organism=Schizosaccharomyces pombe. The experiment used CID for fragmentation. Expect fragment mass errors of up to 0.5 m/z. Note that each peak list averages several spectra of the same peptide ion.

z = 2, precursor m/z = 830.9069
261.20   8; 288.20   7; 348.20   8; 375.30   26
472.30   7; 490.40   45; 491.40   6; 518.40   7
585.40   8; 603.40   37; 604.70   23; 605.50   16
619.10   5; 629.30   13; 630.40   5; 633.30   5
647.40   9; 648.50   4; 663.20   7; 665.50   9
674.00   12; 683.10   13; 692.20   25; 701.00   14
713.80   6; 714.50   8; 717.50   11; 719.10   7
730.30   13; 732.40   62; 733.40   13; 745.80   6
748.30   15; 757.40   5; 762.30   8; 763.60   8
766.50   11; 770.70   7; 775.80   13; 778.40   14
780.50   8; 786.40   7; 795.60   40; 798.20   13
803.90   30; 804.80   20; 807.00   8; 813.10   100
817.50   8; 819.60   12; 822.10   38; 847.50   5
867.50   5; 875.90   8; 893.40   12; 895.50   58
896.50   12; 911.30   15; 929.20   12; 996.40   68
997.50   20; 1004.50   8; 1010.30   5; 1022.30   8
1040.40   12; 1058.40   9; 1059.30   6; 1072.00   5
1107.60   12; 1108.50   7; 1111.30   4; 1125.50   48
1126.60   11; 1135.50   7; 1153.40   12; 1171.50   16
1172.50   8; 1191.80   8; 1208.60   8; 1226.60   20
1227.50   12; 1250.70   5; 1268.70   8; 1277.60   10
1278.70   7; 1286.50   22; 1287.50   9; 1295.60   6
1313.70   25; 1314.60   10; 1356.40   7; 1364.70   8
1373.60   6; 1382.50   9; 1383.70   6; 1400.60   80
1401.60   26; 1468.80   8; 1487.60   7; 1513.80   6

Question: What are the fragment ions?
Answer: {"288.20": "y(2)", "375.30": "y(3)", "490.40": "y(4)", "603.40": "y(5)", "732.40": "y(6)", "895.50": "y(7)", "996.40": "y(8)", "1125.50": "y(9)", "1226.60": "y(10)", "1313.70": "y(11)", "1400.60": "y(12)", "701.00": "y(12)++", "1513.80": "y(13)", "757.40": "y(13)++", "261.20": "b(2)", "348.20": "b(3)", "665.50": "b(6)", "766.50": "b(7)", "1058.40": "b(9)", "1171.50": "b(10)", "1286.50": "b(11)", "1373.60": "b(12)", "472.30": "y(4)-H2O", "585.40": "y(5)-H2O", "714.50": "y(6)-H2O", "1107.60": "y(9)-H2O", "1208.60": "y(10)-H2O", "1295.60": "y(11)-H2O", "518.40": "b(5)-H2O", "647.40": "b(6)-H2O", "911.30": "b(8)-H2O", "1040.40": "b(9)-H2O", "1268.70": "b(11)-H2O", "1468.80": "b(13)-H2O", "822.10": "prec-H2O++", "491.40": "y(4) iso1", "648.50": "b(6)-H2O iso1", "733.40": "y(6) iso1", "896.50": "y(7) iso1", "997.50": "y(8) iso1", "1059.30": "b(9) iso1", "1126.60": "y(9) iso1", "1172.50": "b(10) iso1", "1227.50": "y(10) iso1", "1287.50": "b(11) iso1", "1314.60": "y(11) iso1", "1401.60": "y(12) iso1"}

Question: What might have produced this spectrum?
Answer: FISSTETYELDSIR, 99%

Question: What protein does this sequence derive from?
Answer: Probable nucleolar pre-ribosomal-associated protein 2 (urb2, Q09804), residues 687 to 700.